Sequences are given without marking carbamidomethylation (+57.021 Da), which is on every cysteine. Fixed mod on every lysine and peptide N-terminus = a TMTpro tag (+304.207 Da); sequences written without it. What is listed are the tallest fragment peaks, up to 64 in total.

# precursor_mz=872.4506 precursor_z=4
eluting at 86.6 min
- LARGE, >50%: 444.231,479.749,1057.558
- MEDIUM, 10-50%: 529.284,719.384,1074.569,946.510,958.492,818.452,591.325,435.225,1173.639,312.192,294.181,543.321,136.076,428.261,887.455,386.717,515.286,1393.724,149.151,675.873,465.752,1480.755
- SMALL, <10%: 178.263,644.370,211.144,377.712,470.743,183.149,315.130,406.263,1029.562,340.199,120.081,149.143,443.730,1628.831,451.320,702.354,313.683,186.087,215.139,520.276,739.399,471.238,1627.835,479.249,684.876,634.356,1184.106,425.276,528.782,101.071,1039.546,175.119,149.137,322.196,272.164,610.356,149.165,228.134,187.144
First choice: THTQDAVPLTLGQEFSGYVQQVQYAM(ox)VR (highly likely, 90%)
Mods: oxidation on M26; Molecular formula: C148[13C]7H241N39[15N]2O48S; Precursor error: +4.6 ppm; Intensity explained: 86%; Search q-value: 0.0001; Protein: Fumarate hydratase, mitochondrial (Fh, P97807); Location: 231-258
Peaks accounted for:
175.12,y1
406.26,b1
543.32,b2
272.16,b2²⁺
644.37,b3
386.72,b4²⁺
887.46,b5
444.23,b5²⁺
958.49,b6
479.75,b6²⁺
1057.56,b7
529.28,b7²⁺
634.36,b9²⁺
684.88,b10²⁺
428.26,y4-CH4SO
591.33,y5-CH4SO
719.38,y6-CH4SO
818.45,y7-CH4SO
946.51,y8-CH4SO
1074.57,y9-CH4SO
1173.64,y10-CH4SO
1393.72,y12-CH4SO
1480.76,y13-CH4SO
313.68,b3-H2O²⁺
377.71,b4-H2O²⁺
435.23,b5-H2O²⁺
470.74,b6-H2O²⁺
471.24,b6-NH3²⁺
1039.55,b7-H2O
520.28,b7-H2O²⁺
675.87,b10-H2O²⁺
1029.56,a7
183.15,int(PL-CO)
186.09,int(GQ)
187.14,int(LT-CO)
211.14,int(PL)
215.14,int(LT)
228.13,int(VQ)
294.18,int(PLT-H2O)
312.19,int(PLT)
315.13,int(QDA)
425.28,int(PLTL)
610.36,int(PLTLGQ)
101.07,imm(Q)
120.08,imm(F)
136.08,imm(Y)

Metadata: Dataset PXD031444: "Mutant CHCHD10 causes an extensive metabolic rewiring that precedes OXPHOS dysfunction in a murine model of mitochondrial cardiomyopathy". The sample was sourced from Mus musculus. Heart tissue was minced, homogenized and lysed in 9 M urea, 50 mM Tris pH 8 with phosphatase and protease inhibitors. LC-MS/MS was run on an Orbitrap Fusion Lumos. Recorded for this sample: material: heart. Digested with trypsin. MS/MS on Orbitrap Fusion Lumos, fragmentation by HCD.